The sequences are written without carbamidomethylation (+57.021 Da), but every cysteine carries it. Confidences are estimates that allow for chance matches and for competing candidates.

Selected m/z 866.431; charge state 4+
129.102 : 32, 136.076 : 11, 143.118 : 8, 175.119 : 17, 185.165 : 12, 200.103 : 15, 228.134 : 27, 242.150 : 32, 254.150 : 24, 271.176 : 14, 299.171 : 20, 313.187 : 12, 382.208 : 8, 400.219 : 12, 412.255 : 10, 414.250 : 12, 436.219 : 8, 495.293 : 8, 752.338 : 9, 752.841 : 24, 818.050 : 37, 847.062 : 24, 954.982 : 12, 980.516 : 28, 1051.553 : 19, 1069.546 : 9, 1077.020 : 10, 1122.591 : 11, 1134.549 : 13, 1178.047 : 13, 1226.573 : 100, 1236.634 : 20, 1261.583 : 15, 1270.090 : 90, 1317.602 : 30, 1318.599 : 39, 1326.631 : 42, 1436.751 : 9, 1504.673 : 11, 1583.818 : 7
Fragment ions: 175.119: y1; 980.516: y8; 1051.553: y9; 1122.591: y10; 1236.634: y11; 1436.751: y13; 1583.818: y14; 954.982: y17++; 1077.020: y19++; 1178.047: y21++; 1226.573: y22++; 818.050: y22+++; 1270.090: y23++; 847.062: y23+++; 1326.631: y24++; 400.219: b4; 271.176: y2-NH3; 1261.583: y23-NH3++; 254.150: b3-H2O; 382.208: b4-H2O; 495.293: b5-H2O; 200.103: internal-AGA; 228.134: internal-GAV; 242.150: internal-LQ; 299.171: internal-AGAV; 313.187: internal-QLA; 136.076: imm Y
Likeliest peptide: GTLQLAGAVISPSDEDSHTFTVNAASGEQYKLR
Certainty: probable, 90%
Close rivals: none
Elemental formula: C149H236N42O53; Theoretical neutral mass: 3461.7063 Da; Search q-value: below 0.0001; Protein's organism: Homo sapiens

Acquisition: Material from Homo sapiens was analysed. The study asks how cells balance plasma membrane budding and late endosome fusion in extracellular vesicle release, following up a CRISPRa screen that identified MARCKSL1 as a regulator of CD63 surface display. These runs are gel bands from TurboID proximity biotinylation pull-downs used to find MARCKSL1 interaction partners in human cells. The digesting enzyme was trypsin. Acquired with HCD fragmentation.